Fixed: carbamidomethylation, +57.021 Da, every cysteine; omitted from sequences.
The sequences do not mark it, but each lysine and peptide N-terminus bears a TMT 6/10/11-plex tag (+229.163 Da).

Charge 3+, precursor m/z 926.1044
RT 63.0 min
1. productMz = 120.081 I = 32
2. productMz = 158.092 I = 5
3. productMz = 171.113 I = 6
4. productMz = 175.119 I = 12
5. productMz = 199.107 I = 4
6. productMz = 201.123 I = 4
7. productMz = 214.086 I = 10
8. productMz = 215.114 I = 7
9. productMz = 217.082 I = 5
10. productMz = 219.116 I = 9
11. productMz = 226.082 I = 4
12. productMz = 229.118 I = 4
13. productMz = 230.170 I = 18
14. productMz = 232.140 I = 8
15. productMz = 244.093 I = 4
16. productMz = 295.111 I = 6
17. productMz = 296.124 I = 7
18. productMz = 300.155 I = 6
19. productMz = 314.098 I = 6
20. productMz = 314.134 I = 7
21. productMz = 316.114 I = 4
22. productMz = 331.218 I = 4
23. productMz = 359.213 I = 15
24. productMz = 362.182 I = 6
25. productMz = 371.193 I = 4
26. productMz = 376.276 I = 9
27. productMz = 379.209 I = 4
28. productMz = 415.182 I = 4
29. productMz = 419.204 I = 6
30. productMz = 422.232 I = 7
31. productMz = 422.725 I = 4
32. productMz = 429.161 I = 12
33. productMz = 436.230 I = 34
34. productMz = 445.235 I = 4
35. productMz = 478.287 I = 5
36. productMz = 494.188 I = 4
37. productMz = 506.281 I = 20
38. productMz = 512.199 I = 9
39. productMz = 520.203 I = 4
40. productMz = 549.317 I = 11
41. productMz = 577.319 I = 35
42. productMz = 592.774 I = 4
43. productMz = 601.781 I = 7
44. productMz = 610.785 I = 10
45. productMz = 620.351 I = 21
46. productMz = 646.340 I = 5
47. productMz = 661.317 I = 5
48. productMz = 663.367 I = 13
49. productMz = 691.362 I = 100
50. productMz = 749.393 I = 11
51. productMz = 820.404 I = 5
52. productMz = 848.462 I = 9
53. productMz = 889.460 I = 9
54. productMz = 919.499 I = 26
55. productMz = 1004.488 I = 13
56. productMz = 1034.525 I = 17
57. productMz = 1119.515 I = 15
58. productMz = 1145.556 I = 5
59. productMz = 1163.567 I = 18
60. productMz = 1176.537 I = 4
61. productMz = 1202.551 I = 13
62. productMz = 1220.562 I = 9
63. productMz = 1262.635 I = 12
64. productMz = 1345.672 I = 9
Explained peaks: y1 +R 175.12, y2 +G 232.14, y3 +F 379.21, y4 +G 436.23, y5 +I 549.32, y6 +A 620.35, y7 +E 749.39, y8 +V 848.46, y9 +A 919.50, y10 +D 1034.53, y11 +E 1163.57, y12 +V 1262.64, b1 +E 359.21, b2 +F 506.28, b3 +A 577.32, b4 +N 691.36, b6 +PT 889.46, b7 +D 1004.49, b8 +D 1119.52, b9 +T 1220.56, y1-NH3 158.09, y2-NH3 215.11, y3-NH3 362.18, y4-NH3 419.20, y11-H2O 1145.56, y13-CH4SO 1345.67, b9-H2O 1202.55, a1 331.22, a2 478.29, a4 663.37, internal AV 171.11, internal PT 199.11, internal VE-CO 201.12, internal TD 217.08, internal VE 229.12, internal FM[+15.9949] 295.11, internal PTD-H2O 296.12, internal AVE 300.16, internal PTD 314.13, internal EDA 316.11, internal AVEA 371.19, internal VEDA 415.18, internal PTDD 429.16, immonium F 120.08, intact tag 230.17
Sequence: EFANPTDDTFM[+15.9949]VEDAVEAIGFGR [near certain, 99%]
PTMs: oxidation on M11 | Bond coverage: 20 of 22 | Source protein: Synaptic vesicle 2-related protein (Svop, Q9Z2I7) | Species: Rattus norvegicus | Order not fixed by the main ion series: P5-T6, F10-M11

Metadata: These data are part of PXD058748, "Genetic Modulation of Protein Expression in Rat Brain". Sample from Rattus norvegicus. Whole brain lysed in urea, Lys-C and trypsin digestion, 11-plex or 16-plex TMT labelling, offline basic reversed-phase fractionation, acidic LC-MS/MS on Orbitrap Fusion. Cleavage enzyme: trypsin. Acquired on Orbitrap Fusion with HCD.